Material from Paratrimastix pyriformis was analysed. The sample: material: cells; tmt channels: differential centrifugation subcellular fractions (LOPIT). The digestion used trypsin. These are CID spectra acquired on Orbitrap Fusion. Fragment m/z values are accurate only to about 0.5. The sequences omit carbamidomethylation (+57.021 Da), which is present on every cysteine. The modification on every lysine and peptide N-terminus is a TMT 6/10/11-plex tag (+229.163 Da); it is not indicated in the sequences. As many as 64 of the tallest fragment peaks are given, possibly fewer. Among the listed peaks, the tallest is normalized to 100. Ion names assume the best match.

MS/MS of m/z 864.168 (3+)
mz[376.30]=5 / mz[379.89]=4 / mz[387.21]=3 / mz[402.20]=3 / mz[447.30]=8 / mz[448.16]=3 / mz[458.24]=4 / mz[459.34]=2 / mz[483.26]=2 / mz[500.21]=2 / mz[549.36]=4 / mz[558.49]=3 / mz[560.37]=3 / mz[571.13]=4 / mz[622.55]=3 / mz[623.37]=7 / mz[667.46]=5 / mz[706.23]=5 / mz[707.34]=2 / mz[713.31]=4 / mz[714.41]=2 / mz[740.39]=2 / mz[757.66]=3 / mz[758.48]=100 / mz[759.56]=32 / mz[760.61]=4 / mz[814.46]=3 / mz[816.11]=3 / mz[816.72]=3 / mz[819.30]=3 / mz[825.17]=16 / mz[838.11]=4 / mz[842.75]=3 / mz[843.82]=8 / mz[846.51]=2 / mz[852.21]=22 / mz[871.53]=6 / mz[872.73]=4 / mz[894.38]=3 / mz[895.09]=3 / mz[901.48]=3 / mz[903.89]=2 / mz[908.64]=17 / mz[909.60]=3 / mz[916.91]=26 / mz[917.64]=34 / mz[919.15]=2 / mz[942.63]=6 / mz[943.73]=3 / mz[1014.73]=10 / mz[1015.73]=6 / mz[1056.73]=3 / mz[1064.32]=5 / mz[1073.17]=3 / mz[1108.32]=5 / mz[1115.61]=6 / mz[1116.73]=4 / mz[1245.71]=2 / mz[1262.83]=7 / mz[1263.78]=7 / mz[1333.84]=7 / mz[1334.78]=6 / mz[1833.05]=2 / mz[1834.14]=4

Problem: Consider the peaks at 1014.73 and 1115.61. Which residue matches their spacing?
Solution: That is a gap of 100.88, so it matches threonine (T) (residue mass 101.05).

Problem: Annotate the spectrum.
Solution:
ion	m/z
y1+	376.30
y5++	379.89
b2+	402.20
y2+	447.30
y2+ M+1	448.16
y3+	560.37
b11++	667.46
b5+	713.31
b5+ M+1	714.41
y5+	758.48
y5+ M+1	759.56
b6+	814.46
b14-H2O++	816.11
b14++	825.17
y6+	871.53
y6+ M+1	872.73
b7+	901.48
b16++	916.91
y7+	942.63
y7+ M+1	943.73
b8+	1014.73
b8+ M+1	1015.73
y8+	1056.73
b20++	1108.32
b9+	1115.61
b9+ M+1	1116.73
b10+	1262.83
b10+ M+1	1263.78
b11+	1333.84
b11+ M+1	1334.78
b16+	1833.05

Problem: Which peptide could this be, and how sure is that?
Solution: TAPTLTSITFASNNAIPTLAK (firm)

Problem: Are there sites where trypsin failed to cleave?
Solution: There are none.